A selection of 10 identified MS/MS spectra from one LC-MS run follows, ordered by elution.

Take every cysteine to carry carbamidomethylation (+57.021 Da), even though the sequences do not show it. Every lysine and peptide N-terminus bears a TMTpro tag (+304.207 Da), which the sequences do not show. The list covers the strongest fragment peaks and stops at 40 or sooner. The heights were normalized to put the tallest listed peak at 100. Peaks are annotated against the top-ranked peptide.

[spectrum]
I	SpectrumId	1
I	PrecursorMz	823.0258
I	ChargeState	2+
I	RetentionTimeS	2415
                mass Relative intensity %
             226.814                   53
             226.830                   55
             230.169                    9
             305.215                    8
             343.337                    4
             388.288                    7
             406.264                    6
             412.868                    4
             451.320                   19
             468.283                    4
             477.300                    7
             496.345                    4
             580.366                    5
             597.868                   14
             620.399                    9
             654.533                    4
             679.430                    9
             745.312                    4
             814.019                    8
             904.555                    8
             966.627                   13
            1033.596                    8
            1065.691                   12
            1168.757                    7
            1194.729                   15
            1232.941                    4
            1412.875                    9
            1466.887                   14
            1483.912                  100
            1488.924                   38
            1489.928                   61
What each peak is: 305.215: tag ion, 406.264: b1, 451.320: y1, 477.300: b2, 580.366: y2, 597.868: b6 2+, 620.399: y6 2+, 679.430: y3, 814.019: prec-H2O 2+, 966.627: b4, 1065.691: b5, 1168.757: y5, 1194.729: b6
Proposed sequence: TAGKVEK
Confidence: confident, 98%
Precursor error: -1.3 ppm
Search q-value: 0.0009

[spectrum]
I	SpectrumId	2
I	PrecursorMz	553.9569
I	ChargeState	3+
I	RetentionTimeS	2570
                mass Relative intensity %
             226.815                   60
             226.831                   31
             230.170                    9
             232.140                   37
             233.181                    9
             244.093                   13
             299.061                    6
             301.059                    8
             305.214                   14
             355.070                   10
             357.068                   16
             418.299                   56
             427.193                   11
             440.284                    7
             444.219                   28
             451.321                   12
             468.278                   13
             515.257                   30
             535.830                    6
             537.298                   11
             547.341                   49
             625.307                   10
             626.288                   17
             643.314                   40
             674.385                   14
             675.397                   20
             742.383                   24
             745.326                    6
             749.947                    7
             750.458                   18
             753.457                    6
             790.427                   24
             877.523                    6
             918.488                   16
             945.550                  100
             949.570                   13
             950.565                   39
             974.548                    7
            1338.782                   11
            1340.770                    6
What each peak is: 232.140: y2, 244.093: internal-QD, 305.214: tag ion, 418.299: b1, 427.193: y4-NH3, 444.219: y4, 515.257: y5, 547.341: b2, 625.307: y6-H2O, 626.288: y6-NH3, 643.314: y6, 675.397: b3, 742.383: y7, 790.427: b4, 918.488: b5
Proposed sequence: IEQDQVQAPDGR
Confidence: confident, 99%
Precursor error: -3.6 ppm
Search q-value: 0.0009

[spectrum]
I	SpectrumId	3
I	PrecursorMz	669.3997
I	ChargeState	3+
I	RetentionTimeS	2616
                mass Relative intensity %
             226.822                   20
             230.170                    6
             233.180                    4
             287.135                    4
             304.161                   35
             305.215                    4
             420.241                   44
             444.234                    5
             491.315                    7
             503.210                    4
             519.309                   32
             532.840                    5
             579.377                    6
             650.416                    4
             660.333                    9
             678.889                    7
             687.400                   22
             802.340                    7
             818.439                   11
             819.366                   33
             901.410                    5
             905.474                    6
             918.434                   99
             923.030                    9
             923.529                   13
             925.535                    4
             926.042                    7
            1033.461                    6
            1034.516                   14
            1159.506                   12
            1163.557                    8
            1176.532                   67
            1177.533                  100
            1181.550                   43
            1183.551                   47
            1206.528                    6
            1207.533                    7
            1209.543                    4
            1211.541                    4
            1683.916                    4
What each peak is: 305.215: tag ion, 491.315: y2-NH3, 532.840: b4 2+, 579.377: y3, 650.416: y4, 678.889: b6 2+
Proposed sequence: KQQAYEAAGK
Confidence: probable, 90%
Precursor error: -0.3 ppm
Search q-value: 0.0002
Likely co-fragmented peptide: DVPAMSEER, 2+, precursor 669.34. Ions: 304.161: y2, 519.309: b2, 687.400: b4, 818.439: b5, 819.366: y7, 905.474: b6, 918.434: y8, 1034.516: b7, 1163.557: b8

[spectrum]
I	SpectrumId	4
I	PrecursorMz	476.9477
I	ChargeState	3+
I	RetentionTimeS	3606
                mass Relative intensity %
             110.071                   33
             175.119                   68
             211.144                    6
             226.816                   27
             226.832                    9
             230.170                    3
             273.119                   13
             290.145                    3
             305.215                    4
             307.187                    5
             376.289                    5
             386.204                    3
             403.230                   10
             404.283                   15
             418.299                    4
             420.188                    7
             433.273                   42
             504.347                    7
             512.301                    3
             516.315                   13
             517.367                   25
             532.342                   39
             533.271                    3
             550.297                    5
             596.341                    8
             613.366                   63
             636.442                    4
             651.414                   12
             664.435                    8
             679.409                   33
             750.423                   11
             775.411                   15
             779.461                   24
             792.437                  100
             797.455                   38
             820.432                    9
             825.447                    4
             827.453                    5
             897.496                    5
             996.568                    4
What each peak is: 110.071: immonium H, 175.119: y1, 211.144: internal-PL, 273.119: y2-NH3, 290.145: y2, 305.215: tag ion, 307.187: y5 2+, 386.204: y3-NH3, 403.230: y3, 433.273: b1, 504.347: a2, 516.315: y4, 532.342: b2, 596.341: y5-NH3, 613.366: y5, 651.414: a3, 679.409: b3, 750.423: y6, 897.496: y7, 996.568: y8
Proposed sequence: QVFHPLLDR
Confidence: confident, 99%
Precursor error: +0.2 ppm
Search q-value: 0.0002

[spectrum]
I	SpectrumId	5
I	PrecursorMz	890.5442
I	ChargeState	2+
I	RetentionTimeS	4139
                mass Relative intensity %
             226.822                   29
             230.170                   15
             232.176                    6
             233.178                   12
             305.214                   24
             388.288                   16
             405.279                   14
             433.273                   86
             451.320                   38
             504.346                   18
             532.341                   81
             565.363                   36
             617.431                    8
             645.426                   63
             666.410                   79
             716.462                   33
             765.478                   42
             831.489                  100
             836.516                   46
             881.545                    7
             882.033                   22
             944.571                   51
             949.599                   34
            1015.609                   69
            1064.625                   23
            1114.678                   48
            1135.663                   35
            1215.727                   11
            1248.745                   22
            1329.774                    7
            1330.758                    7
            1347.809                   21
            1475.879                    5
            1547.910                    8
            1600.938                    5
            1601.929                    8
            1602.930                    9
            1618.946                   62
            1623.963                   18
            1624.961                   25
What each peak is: 305.214: tag ion, 405.279: a1, 433.273: b1, 451.320: y1, 504.346: a2, 532.341: b2, 565.363: y2, 617.431: a3, 645.426: b3, 666.410: y3, 716.462: b4, 765.478: y4, 831.489: b5, 836.516: y5, 881.545: prec-H2O 2+, 882.033: prec-NH3 2+, 944.571: b6, 949.599: y6, 1015.609: b7, 1064.625: y7, 1114.678: b8, 1135.663: y8, 1215.727: b9, 1248.745: y9, 1329.774: b10, 1347.809: y10
Proposed sequence: QVIADIAVTNK
Confidence: confident, 99%
Precursor error: -0.7 ppm
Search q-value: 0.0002

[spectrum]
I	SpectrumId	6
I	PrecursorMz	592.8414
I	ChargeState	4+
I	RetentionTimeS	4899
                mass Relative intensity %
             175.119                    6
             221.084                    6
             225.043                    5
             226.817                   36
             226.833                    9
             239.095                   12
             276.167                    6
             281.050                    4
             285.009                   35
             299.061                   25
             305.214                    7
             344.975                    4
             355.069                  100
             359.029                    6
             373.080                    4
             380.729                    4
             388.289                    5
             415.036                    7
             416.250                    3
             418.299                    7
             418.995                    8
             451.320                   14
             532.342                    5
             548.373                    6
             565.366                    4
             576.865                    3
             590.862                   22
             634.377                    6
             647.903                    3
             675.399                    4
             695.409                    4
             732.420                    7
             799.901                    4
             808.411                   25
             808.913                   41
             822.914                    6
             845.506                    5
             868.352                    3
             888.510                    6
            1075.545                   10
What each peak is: 175.119: y1, 276.167: y2, 305.214: tag ion, 418.299: b1, 590.862: b5 2+, 634.377: b3, 1075.545: y9
Proposed sequence: LTDNKIPMLTELDTR
Confidence: probable, 90%
Precursor error: +1.5 ppm
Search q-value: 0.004

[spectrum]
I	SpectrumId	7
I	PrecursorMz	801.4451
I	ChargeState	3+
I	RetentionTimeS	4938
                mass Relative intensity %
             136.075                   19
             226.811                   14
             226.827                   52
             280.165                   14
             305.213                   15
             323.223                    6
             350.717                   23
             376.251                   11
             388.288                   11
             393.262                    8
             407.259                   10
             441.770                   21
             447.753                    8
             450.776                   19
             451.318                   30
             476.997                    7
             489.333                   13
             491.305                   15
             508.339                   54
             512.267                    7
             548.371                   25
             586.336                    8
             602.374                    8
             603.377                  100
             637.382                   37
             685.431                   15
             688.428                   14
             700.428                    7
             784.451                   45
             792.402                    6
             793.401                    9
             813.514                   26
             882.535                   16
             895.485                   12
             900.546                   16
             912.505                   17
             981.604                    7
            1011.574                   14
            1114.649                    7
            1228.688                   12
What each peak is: 136.075: immonium Y, 305.213: tag ion, 376.251: b1, 447.753: y5-H2O 2+, 451.318: y1, 489.333: b2, 508.339: y2, 512.267: internal-PLSVD, 603.377: b3, 637.382: y3, 700.428: b4, 784.451: y4, 813.514: b5, 882.535: b6-H2O, 895.485: y5-NH3, 900.546: b6, 912.505: y5, 981.604: b7-H2O, 1011.574: y6, 1114.649: b8, 1228.688: b10
Proposed sequence: ALNPLSVDGGYVQFEGK
Confidence: confident, 99%
Precursor error: -0.2 ppm
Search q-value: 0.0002

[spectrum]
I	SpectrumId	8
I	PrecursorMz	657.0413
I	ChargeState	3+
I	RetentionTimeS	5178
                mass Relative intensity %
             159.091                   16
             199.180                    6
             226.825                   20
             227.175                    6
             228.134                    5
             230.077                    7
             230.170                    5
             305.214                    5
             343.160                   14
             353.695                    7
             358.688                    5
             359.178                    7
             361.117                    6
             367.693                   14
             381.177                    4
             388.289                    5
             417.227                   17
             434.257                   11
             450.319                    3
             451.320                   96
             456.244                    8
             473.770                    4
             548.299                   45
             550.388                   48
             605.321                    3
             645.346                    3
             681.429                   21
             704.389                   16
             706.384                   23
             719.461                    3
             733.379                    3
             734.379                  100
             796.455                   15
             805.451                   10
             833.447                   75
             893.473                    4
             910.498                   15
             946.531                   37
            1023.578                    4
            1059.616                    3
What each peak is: 159.091: immonium W, 199.180: internal-LL-CO, 227.175: internal-LL, 228.134: internal-LN, 230.077: internal-ND, 305.214: tag ion, 343.160: internal-LND, 361.117: internal-NDM, 434.257: b1, 451.320: y1, 456.244: internal-LLND, 548.299: b2, 550.388: y2, 681.429: y3, 706.384: a3, 734.379: b3, 796.455: y4, 805.451: a4, 833.447: b4, 893.473: y5-NH3, 910.498: y5, 946.531: b5, 1023.578: y6, 1059.616: b6
Proposed sequence: ENWVLLNDMVK
Confidence: confident, 99%
Precursor error: +1.1 ppm
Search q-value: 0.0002

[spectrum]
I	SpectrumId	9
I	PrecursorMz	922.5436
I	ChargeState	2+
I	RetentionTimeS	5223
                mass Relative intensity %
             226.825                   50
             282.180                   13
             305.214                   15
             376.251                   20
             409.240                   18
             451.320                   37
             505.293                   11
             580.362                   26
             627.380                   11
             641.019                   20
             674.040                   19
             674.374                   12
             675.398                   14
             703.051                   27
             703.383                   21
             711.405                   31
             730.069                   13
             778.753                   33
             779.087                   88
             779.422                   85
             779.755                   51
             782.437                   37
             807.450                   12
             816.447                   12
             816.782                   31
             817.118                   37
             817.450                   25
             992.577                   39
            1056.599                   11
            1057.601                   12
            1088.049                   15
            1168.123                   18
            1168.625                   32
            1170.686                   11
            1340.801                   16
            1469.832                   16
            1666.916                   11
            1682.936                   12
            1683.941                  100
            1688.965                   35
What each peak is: 305.214: tag ion, 376.251: b1, 505.293: b2, 627.380: y5, 675.398: b4, 1056.599: y9, 1057.601: y9 isotope
Proposed sequence: AEGLITTNLPELLR
Confidence: probable, 90%
Precursor error: -0.7 ppm
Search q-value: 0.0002

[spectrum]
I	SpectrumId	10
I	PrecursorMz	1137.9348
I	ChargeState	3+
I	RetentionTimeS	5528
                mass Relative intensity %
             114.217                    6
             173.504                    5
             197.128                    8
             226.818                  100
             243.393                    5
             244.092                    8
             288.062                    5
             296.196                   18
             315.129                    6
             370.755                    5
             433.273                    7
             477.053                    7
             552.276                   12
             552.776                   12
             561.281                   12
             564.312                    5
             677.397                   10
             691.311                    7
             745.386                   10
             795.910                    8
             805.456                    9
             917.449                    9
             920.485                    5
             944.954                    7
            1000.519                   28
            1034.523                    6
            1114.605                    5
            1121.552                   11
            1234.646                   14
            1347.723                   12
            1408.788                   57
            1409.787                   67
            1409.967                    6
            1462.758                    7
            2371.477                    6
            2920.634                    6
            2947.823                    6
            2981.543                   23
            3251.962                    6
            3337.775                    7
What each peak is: 296.196: internal-VPV, 315.129: internal-NEA, 433.273: b1, 564.312: b2, 677.397: b3, 691.311: y5, 805.456: b4, 920.485: b5, 1000.519: y8, 1034.523: b6, 1121.552: b7, 1234.646: b8, 1347.723: b9, 1408.788: y12, 1409.787: y12 isotope
Proposed sequence: QMLQDNSLLNENEAVPVVLPLVSWQDR
Confidence: probable, 90%
Precursor error: -0.1 ppm
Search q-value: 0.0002

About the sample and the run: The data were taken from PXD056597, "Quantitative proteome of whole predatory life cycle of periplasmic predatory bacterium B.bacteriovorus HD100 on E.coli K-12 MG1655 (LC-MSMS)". The sample is from Bdellovibrio bacteriovorus HD100. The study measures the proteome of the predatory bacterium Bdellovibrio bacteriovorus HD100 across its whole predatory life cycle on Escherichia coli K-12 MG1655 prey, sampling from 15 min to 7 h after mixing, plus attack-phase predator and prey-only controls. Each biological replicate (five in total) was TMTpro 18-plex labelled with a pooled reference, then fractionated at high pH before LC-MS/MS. The sample: strain: HD100 and K-12 MG1655; material: cell pellet; genotype: wild type; medium: Ca/HEPES buffer. The digest was prepared with trypsin. Acquisition was done on Orbitrap Fusion Lumos.